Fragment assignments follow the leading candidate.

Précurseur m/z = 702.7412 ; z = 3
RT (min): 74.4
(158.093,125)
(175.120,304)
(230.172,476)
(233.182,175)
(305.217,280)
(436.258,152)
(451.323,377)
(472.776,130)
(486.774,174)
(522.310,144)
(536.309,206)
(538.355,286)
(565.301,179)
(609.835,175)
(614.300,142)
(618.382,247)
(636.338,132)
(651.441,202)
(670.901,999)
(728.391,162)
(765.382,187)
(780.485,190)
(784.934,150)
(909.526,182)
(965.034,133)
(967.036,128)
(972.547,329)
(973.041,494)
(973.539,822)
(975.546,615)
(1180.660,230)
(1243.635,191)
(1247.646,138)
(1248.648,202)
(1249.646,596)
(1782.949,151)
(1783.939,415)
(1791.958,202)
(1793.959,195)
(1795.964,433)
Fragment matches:
y1+	451.323
y2+	538.355
y3+	651.441
y4+	780.485
y5+	909.526
b1+	436.258
b2+	565.301
b3+	636.338
b4+	765.382
b7++	728.391
b8++	784.934
b5-NH3+	1180.660
whole tag	305.217
Candidate peptides:
* (+304.21)-MEAEK(+304.21)EELSK(+304.21) | 0.99
Calculated mass: 2105.1860 Da
Precursor error: +7.5 ppm
Explained intensity: 24%
Protein: Rootletin (Crocc, Q8CJ40)
Protein's organism: Mus musculus
Stretches of unproven order: none

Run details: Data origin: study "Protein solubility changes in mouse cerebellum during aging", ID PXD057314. Sampled organism(s): Mus musculus. Experimental condition: run type: fraction series; material: cerebellum; fraction: 64. The digest was prepared with trypsin. Spectra were acquired by HCD fragmentation; the instrument was Orbitrap Exploris 480.